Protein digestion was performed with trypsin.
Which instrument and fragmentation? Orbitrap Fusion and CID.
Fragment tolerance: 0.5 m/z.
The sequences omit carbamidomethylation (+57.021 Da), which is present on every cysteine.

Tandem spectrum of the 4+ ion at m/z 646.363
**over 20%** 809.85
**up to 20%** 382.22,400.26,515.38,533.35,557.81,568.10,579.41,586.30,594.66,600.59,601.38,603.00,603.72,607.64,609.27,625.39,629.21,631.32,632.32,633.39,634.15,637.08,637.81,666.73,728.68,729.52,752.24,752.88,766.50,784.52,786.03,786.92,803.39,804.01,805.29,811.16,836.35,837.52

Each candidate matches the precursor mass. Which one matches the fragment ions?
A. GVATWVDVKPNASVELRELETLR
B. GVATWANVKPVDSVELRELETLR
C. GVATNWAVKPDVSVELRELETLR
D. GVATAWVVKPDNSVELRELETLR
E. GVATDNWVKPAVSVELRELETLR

D: GVATAWVVKPDNSVELRELETLR. Matched b and y ions by option: 9 for A, 10 for B, 8 for C, 19 for D and 9 for E.

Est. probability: 99%
Peak assignments:
809.85  y21³⁺
728.68  y18³⁺
786.03  y20³⁺
836.35  y14²⁺
784.52  b8
382.22  b5-H2O